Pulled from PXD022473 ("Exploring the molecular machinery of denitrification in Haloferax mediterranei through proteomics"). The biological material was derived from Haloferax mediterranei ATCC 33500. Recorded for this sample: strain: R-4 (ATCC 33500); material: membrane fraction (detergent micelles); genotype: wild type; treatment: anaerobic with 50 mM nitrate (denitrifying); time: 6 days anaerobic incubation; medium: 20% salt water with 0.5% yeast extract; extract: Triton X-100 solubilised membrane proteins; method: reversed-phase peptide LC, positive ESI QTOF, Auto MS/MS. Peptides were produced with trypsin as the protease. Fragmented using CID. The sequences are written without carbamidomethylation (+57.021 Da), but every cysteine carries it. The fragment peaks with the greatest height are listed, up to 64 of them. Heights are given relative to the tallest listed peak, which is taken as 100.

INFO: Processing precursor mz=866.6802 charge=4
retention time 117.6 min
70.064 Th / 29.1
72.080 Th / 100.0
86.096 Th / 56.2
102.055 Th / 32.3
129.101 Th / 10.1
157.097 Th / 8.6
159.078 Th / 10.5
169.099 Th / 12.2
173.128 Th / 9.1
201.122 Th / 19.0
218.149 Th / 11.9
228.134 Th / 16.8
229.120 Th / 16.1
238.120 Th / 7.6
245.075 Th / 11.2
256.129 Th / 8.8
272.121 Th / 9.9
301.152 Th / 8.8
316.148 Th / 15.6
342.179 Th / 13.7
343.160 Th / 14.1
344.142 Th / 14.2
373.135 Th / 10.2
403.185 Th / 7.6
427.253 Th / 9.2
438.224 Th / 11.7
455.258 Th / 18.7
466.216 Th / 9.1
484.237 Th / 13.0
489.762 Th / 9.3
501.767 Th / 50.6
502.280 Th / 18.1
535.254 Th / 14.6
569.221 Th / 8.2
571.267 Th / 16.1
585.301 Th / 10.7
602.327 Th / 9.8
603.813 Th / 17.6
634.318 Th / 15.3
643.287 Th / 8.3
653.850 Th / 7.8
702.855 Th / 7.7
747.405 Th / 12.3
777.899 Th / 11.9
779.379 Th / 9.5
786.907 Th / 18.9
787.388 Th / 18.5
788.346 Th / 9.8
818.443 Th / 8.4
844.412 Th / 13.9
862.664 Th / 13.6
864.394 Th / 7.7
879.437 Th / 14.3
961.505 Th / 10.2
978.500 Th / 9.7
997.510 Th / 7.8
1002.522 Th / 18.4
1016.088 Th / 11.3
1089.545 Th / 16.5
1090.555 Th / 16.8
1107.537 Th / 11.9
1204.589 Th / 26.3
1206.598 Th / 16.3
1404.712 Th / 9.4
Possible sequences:
- LNNLFYNVEVVEDAGVDPASIDSPSALVDAMAK	0.99
Mods: none; Formula: C152H239N37O53S; Error: +1.5 ppm; Matched intensity: 79%; Cleavages seen: 19 of 32; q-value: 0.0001; Protein match: Carbohydrate ABC transporter substrate-binding protein (HFX_2896, I3R8K6); Precursor neutral mass: 3462.692 Da
Peaks accounted for:
218.149 y2 +AK
535.254 y5 +DAM
634.318 y6 +V
747.405 y7 +L
818.443 y8 +A
1002.522 y10 +PS
501.767 y10^2
1089.545 y11 +S
1204.589 y12 +D
1404.712 y14 +SI
702.855 y14^2
786.907 y16^2 +PA
844.412 y17^2 +D
228.134 b2 +LN
342.179 b3 +N
455.258 b4 +L
602.327 b5 +F
879.437 b7 +YN
978.500 b8 +V
1107.537 b9 +E
1206.598 b10 +V
129.101 y1-H2O
201.122 y2-NH3
777.899 y16-H2O^2
585.301 b5-NH3
157.097 int. GV
169.099 int. PA
229.120 int. VE
238.120 int. PAS-H2O
245.075 int. ED
256.129 int. PAS
272.121 int. GVD
316.148 int. SID
343.160 int. NVE
344.142 int. VED
373.135 int. EDAG
427.253 int. VEVV
484.237 int. PASID
571.267 int. PASIDS
70.064 imm(P)
72.080 imm(V)
86.096 imm(L/I)
102.055 imm(E)
1090.555 y11 M+1